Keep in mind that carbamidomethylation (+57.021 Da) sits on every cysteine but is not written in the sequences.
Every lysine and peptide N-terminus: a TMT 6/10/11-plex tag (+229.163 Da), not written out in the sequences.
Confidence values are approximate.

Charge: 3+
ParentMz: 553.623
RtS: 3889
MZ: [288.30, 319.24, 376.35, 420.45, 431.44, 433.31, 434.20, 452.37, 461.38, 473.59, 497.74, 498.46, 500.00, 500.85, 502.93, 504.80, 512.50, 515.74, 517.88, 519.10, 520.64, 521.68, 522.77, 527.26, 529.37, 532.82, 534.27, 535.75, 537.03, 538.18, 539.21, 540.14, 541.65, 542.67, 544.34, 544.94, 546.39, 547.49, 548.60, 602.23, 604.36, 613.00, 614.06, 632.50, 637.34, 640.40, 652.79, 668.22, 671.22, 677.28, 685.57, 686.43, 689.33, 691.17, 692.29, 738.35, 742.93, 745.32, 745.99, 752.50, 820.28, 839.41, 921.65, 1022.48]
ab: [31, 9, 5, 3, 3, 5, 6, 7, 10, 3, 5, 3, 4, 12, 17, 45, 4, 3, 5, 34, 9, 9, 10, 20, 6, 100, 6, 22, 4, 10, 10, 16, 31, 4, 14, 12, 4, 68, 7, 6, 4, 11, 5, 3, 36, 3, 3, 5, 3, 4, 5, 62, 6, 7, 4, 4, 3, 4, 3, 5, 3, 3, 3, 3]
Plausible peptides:
1) CLVSMTTPHDIR | 99%
Modifications: only the fixed ones
Molecular formula: C67[13C]4H120N19[15N]O21S2
Calculated mass: 1657.8483 Da
Intensity explained: 38%
Taxon: Mus musculus
Neutral mass: 1657.847 Da
Stretches of unproven order: C1-V3, H9-D10
Fragment annotation: 288.30 is y2+ | 319.24 is y5++ | 461.38 is b6++ | 502.93 is b7-H2O++ or b2+ | 520.64 is y9-NH3++ or y9-H2O++ | 529.37 is y9++ | 540.14 is y4+ | 547.49 is precursor-H2O+++ | 602.23 is b3+ | 637.34 is y5+ | 686.43 is b10++ | 689.33 is b4+ | 738.35 is y6+ | 742.93 is b11++ | 820.28 is b5+ | 839.41 is y7+ | 1022.48 is b7+

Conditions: Organism(s): Mus musculus. Protease for the digest: trypsin. Peptide fragmentation: CID. Fragment m/z values are accurate only to about 0.5.